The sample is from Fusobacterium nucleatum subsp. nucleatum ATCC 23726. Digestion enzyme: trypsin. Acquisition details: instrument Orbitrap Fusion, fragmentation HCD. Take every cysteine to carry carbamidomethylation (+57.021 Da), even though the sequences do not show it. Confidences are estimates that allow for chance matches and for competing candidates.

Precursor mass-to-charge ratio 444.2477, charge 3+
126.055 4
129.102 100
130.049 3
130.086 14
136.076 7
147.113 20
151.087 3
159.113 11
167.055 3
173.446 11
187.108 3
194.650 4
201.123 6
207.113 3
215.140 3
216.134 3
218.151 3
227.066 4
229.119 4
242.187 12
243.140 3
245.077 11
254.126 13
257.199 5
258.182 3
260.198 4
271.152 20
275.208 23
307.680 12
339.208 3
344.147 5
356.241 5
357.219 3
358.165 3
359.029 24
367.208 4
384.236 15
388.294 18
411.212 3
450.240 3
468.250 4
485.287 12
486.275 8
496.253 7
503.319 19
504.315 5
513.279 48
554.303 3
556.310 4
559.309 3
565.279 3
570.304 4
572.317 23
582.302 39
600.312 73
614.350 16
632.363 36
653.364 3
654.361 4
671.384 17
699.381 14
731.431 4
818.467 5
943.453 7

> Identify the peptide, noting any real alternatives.
NRLESVEDLKK
Probability correct: 99%

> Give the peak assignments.
- 147.11: y1
- 275.21: y2
- 388.29: y3
- 194.65: y3++
- 503.32: y4
- 632.36: y5
- 731.43: y6
- 818.47: y7
- 271.15: b2
- 384.24: b3
- 513.28: b4
- 600.31: b5
- 699.38: b6
- 943.45: b8
- 129.10: y1-H2O
- 130.09: y1-NH3
- 257.20: y2-H2O
- 258.18: y2-NH3
- 614.35: y5-H2O
- 307.68: y5-H2O++
- 254.13: b2-NH3
- 367.21: b3-NH3
- 496.25: b4-NH3
- 582.30: b5-H2O
- 356.24: a3
- 485.29: a4
- 572.32: a5
- 671.38: a6
- 159.11: int(SV-CO)
- 187.11: int(SV)
- 201.12: int(VE-CO)
- 227.07: int(ED-H2O)
- 229.12: int(VE)
- 242.19: int(LK)
- 245.08: int(ED)
- 344.15: int(VED)
- 358.17: int(EDL)

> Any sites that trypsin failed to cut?
The chain stayed uncut after R2 and K10, which makes 2.

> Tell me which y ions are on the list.
y1, y2, y3, y4, y5, y6 and y7.

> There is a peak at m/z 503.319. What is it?
Assignment for m/z 503.319: y4, i.e. the last 4 residues (DLKK), charge 1+.

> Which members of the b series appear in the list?
b2, b3, b4, b5, b6 and b8.